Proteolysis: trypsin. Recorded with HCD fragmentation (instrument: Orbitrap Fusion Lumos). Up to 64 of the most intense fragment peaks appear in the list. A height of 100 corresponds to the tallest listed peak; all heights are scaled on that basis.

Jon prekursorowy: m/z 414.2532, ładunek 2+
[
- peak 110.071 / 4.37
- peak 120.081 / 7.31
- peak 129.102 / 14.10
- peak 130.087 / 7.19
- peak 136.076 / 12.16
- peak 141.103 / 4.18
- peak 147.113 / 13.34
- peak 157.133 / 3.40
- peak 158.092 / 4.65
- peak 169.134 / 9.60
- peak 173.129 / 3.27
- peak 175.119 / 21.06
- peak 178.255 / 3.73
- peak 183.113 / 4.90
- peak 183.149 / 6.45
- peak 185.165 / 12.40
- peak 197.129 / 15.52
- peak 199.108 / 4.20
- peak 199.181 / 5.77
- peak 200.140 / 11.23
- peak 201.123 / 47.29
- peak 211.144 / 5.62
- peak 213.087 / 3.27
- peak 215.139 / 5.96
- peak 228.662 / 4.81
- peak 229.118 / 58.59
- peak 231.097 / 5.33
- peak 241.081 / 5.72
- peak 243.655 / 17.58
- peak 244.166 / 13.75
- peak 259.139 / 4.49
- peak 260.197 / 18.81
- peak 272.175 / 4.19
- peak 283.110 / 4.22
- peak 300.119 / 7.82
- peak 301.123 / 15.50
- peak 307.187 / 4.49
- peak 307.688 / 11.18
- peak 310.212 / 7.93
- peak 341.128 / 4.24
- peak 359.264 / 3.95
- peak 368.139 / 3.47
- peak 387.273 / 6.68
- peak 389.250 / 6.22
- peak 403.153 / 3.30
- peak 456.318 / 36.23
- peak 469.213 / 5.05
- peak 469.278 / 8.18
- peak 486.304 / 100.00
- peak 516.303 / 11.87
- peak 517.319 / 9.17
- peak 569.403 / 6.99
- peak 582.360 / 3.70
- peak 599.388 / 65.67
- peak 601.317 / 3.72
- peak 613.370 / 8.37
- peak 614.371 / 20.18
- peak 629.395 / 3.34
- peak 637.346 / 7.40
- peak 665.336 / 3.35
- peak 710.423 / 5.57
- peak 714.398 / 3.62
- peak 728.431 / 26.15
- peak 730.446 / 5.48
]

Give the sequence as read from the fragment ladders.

The neutral mass is 826.492 Da for the 2+ precursor at m/z 414.2532.

Stepping through the y ions from the C-terminus, beginning from water plus a proton (19.018):
y1 175.119: +156.101 = R
y3 389.250: +214.131 = possibly L/I + T (order not shown)
y4 486.304: +97.054 = P
y5 599.388: +113.084 = L/I
y6 728.431: +129.043 = E
Whole peptide (MH+) minus the last y ion: 99.07 = V

Partial sequence: VELP[214.131 Da]R. Any L could be I.

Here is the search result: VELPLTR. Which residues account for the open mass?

The gap of 214.131 is LT, calculated 214.132.
Whole peptide: calculated 826.491 Da, measured 826.492.

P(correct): 0.99
Matched peaks:
486.304: y4
599.388: y5
229.118: b2
201.123: a2
728.431: y6
175.119: y1
243.655: y4(2+)
197.129: int(LT-H2O)
469.278: y4-NH3
183.149: int(LP-CO)
389.250: y3
215.139: int(LT)
211.144: int(LP)
710.423: y6-H2O
158.092: y1-NH3
259.139: y2-NH3
582.360: y5-NH3